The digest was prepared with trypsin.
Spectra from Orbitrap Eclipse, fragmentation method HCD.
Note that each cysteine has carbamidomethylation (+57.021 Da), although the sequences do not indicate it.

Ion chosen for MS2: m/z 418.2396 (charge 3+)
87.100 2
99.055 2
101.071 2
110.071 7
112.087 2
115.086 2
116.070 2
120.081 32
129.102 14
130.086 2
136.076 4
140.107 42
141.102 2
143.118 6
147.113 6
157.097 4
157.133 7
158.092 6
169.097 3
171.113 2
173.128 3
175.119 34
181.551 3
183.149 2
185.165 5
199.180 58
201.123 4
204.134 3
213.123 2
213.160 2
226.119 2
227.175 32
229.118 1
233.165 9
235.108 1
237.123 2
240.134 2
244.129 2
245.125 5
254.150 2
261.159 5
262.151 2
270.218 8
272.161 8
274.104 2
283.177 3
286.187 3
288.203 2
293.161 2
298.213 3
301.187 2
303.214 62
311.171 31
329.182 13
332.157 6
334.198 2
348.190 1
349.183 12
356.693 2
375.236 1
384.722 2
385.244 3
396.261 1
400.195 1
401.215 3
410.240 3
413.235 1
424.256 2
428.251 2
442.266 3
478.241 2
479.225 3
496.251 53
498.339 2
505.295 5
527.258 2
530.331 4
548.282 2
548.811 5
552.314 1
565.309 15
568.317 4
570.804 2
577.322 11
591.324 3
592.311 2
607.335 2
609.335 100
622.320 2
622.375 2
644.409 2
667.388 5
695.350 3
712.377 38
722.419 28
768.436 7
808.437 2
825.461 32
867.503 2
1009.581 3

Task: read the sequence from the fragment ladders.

Precursor neutral mass is 1251.697 Da (m/z 418.2396, charge state 3+).

The y-ion series, read from the C-terminus, with a start of 19.018 (water plus a proton):
y1 175.119: +156.101 = R
y2 303.214: +128.095 = K
y4 565.309: +262.095 = tentatively D + F, or M + M, order unknown
y5 712.377: +147.068 = F
y6 825.461: +113.084 = L/I
y(n) 1009.581: +184.120 = tentatively A + L/I, order unknown
From the last y ion to the intact peptide (MH+): 243.12 = tentatively D + K, or R + S, order unknown

Series: b; read from: N-terminus; start: a proton (1.007):
b(n) 157.097: +156.090 = tentatively R, or G + V, order unknown
b(n) 244.129: +87.032 = S
b(n) 428.251: +184.122 = tentatively A + L/I, order unknown

What the steps support is {156.090}S{184.122}LF{262.095}KR; they leave the rest open. L stands for leucine or isoleucine, which have the same mass.

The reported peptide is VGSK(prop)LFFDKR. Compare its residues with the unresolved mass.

VG weighs 156.090, for the gap of 156.090.
K(prop) weighs 184.121, for the gap of 184.122.
FD weighs 262.095, for the gap of 262.095.
The whole peptide comes to 1251.698 Da, against 1251.697 measured.

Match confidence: 90%
Fragment assignments:
m/z 112.087: imm. R-17
m/z 120.081: imm. F
m/z 129.102: a2
m/z 157.097: b2
m/z 158.092: y1-17
m/z 175.119: y1
m/z 226.119: b3-18
m/z 244.129: b3
m/z 286.187: y2-17
m/z 303.214: y2
m/z 311.171: int GSK(prop)-18
m/z 329.182: int GSK(prop)
m/z 356.693: y5(2+)
m/z 385.244: int SK(prop)L
m/z 401.215: y3-17
m/z 410.240: b4-18
m/z 413.235: y6(2+)
m/z 428.251: b4
m/z 442.266: int GSK(prop)L
m/z 505.295: y7(2+)
m/z 548.282: y4-17
m/z 548.811: y8(2+)
m/z 565.309: y4
m/z 568.317: y9-18(2+)
m/z 577.322: y9(2+)
m/z 695.350: y5-17
m/z 712.377: y5
m/z 808.437: y6-17
m/z 825.461: y6
m/z 1009.581: y7